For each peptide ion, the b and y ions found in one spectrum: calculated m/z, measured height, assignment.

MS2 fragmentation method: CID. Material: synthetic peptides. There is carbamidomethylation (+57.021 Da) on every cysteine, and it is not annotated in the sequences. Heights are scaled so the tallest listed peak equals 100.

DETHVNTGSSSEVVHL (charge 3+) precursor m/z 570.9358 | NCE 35
1) pk 245.077 14 "b2"
2) pk 269.161 29 "y2"
3) pk 342.190 14 "y6(2+)"
4) pk 368.229 43 "y3"
5) pk 385.706 29 "y7(2+)"
6) pk 399.175 14 "b7(2+)"
7) pk 427.686 29 "b8(2+)"
8) pk 429.222 14 "y8(2+)"
9) pk 457.733 21 "y9(2+)"
10) pk 467.298 50 "y4"
11) pk 471.202 36 "b9(2+)"
12) pk 483.183 21 "b4"
13) pk 508.256 21 "y10(2+)"
14) pk 514.718 50 "b10(2+)"
15) pk 582.252 7 "b5"
16) pk 596.340 71 "y5"
17) pk 614.812 29 "y12(2+)"
18) pk 622.755 29 "b12(2+)"
19) pk 672.289 50 "b13(2+)"
20) pk 683.372 86 "y6"
21) pk 696.295 21 "b6"
22) pk 721.823 50 "b14(2+)"
23) pk 733.865 29 "y14(2+)"
24) pk 770.404 36 "y7"
25) pk 790.353 100 "b15(2+)"
26) pk 797.342 14 "b7"
27) pk 798.387 14 "y15(2+)"
28) pk 854.364 14 "b8"
29) pk 857.436 21 "y8"
30) pk 941.396 21 "b9"

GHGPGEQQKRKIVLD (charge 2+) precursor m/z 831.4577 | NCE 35
1) pk 535.226 5 "b6"
2) pk 587.376 9 "y5"
3) pk 602.321 12 "b11(2+)"
4) pk 657.380 4 "y11(2+)"
5) pk 658.863 28 "b12(2+)"
6) pk 705.907 18 "y12(2+)"
7) pk 708.397 70 "b13(2+)"
8) pk 734.418 100 "y13(2+)"
9) pk 743.477 14 "y6"
10) pk 764.939 79 "b14(2+)"
11) pk 791.343 5 "b8"
12) pk 919.438 7 "b9"
13) pk 999.631 4 "y8"
14) pk 1075.539 5 "b10"
15) pk 1127.690 4 "y9"
16) pk 1410.806 4 "y12"
17) pk 1467.828 4 "y13"

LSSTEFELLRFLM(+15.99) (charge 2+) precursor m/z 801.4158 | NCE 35
1) pk 279.137 9 "y2"
2) pk 404.741 1 "y6(2+)"
3) pk 426.206 26 "y3"
4) pk 469.262 1 "y7(2+)"
5) pk 518.246 8 "b5"
6) pk 582.307 100 "y4"
7) pk 588.817 22 "b10(2+)"
8) pk 607.318 5 "y9(2+)"
9) pk 657.842 11 "y10(2+)"
10) pk 662.351 38 "b11(2+)"
11) pk 665.314 39 "b6"
12) pk 695.391 40 "y5"
13) pk 701.358 10 "y11(2+)"
14) pk 718.893 37 "b12(2+)"
15) pk 744.874 16 "y12(2+)"
16) pk 794.357 2 "b7"
17) pk 808.475 21 "y6"
18) pk 907.441 18 "b8"
19) pk 937.518 24 "y7"
20) pk 1020.525 28 "b9"
21) pk 1084.586 40 "y8"
22) pk 1176.626 79 "b10"
23) pk 1213.629 6 "y9"
24) pk 1314.676 4 "y10"
25) pk 1323.694 33 "b11"
26) pk 1401.708 2 "y11"
27) pk 1436.778 62 "b12"

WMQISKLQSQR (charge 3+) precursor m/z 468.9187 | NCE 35
1) pk 316.180 3 "y5(2+)"
2) pk 318.127 9 "b2"
3) pk 380.227 4 "y6(2+)"
4) pk 390.210 8 "y3"
5) pk 423.743 10 "y7(2+)"
6) pk 446.186 5 "b3"
7) pk 480.285 20 "y8(2+)"
8) pk 518.268 7 "y4"
9) pk 544.315 100 "y9(2+)"
10) pk 559.270 2 "b4"
11) pk 609.835 17 "y10(2+)"
12) pk 631.352 4 "y5"

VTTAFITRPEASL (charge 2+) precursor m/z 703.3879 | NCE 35
1) pk 219.134 2 "y2"
2) pk 373.208 2 "b4"
3) pk 516.266 87 "y5"
4) pk 517.287 15 "y9(2+)"
5) pk 520.277 7 "b5"
6) pk 594.325 18 "b11(2+)"
7) pk 603.330 9 "y11(2+)"
8) pk 633.361 13 "b6"
9) pk 637.841 27 "b12(2+)"
10) pk 672.367 29 "y6"
11) pk 734.408 6 "b7"
12) pk 773.415 34 "y7"
13) pk 886.499 23 "y8"
14) pk 890.509 100 "b8"
15) pk 1033.568 18 "y9"
16) pk 1104.605 2 "y10"
17) pk 1116.605 4 "b10"
18) pk 1187.642 10 "b11"
19) pk 1205.652 5 "y11"

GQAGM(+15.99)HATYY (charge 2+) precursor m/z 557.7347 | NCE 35
1) pk 182.081 27 "y1"
2) pk 186.087 13 "b2"
3) pk 257.124 12 "b3"
4) pk 327.648 5 "y5(2+)"
5) pk 345.145 71 "y2"
6) pk 385.666 3 "b8(2+)"
7) pk 401.165 2 "y6(2+)"
8) pk 446.192 7 "y3"
9) pk 461.181 3 "b5"
10) pk 465.195 6 "y8(2+)"
11) pk 467.198 100 "b9(2+)"
12) pk 517.229 10 "y4"
13) pk 529.224 2 "y9(2+)"
14) pk 598.240 4 "b6"
15) pk 654.288 6 "y5"
16) pk 669.277 14 "b7"
17) pk 770.325 94 "b8"
18) pk 801.324 2 "y6"
19) pk 858.345 19 "y7"
20) pk 929.382 44 "y8"
21) pk 933.388 64 "b9"

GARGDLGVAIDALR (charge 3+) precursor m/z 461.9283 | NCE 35
1) pk 175.119 3 "y1"
2) pk 229.111 1 "b5(2+)"
3) pk 285.167 2 "b3"
4) pk 288.203 8 "y2"
5) pk 294.179 26 "y5(2+)"
6) pk 314.164 2 "b7(2+)"
7) pk 329.698 45 "y6(2+)"
8) pk 359.240 18 "y3"
9) pk 363.698 68 "b8(2+)"
10) pk 379.232 9 "y7(2+)"
11) pk 399.217 87 "b9(2+)"
12) pk 407.743 2 "y8(2+)"
13) pk 455.759 5 "b10(2+)"
14) pk 457.215 2 "b5"
15) pk 474.267 100 "y4"
16) pk 513.272 16 "b11(2+)"
17) pk 548.791 9 "b12(2+)"
18) pk 570.299 3 "b6"
19) pk 587.351 70 "y5"
20) pk 605.333 11 "b13(2+)"
21) pk 627.321 15 "b7"
22) pk 628.359 5 "y12(2+)"
23) pk 658.388 49 "y6"
24) pk 726.389 45 "b8"
25) pk 797.426 31 "b9"

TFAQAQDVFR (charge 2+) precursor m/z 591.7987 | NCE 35
1) pk 175.119 2 "y1"
2) pk 249.123 35 "b2"
3) pk 320.160 15 "b3"
4) pk 322.187 20 "y2"
5) pk 421.256 10 "y3"
6) pk 432.222 5 "y7(2+)"
7) pk 448.219 14 "b4"
8) pk 467.741 47 "y8(2+)"
9) pk 519.256 16 "b5"
10) pk 536.283 26 "y4"
11) pk 541.275 8 "y9(2+)"
12) pk 647.315 10 "b6"
13) pk 664.341 47 "y5"
14) pk 735.378 80 "y6"
15) pk 762.342 7 "b7"
16) pk 861.410 11 "b8"
17) pk 863.437 42 "y7"
18) pk 934.474 100 "y8"
19) pk 1008.479 7 "b9"

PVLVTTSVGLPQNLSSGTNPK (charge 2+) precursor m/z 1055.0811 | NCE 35
1) pk 310.213 1 "b3"
2) pk 358.208 1 "y3"
3) pk 409.281 3 "b4"
4) pk 510.329 2 "b5"
5) pk 516.278 1 "y5"
6) pk 603.310 3 "y6"
7) pk 611.376 2 "b6"
8) pk 690.342 6 "y7"
9) pk 698.408 2 "b7"
10) pk 797.477 3 "b8"
11) pk 803.426 2 "y8"
12) pk 850.944 2 "y17(2+)"
13) pk 854.498 5 "b9"
14) pk 900.479 1 "y18(2+)"
15) pk 917.469 4 "y9"
16) pk 957.021 2 "y19(2+)"
17) pk 967.582 15 "b10"
18) pk 1142.580 100 "y11"
19) pk 1255.664 11 "y12"
20) pk 1306.737 1 "b13"
21) pk 1312.686 44 "y13"
22) pk 1411.754 9 "y14"
23) pk 1419.821 2 "b14"
24) pk 1498.786 7 "y15"
25) pk 1506.853 1 "b15"
26) pk 1599.834 3 "y16"
27) pk 1700.881 4 "y17"
28) pk 1865.997 3 "b19"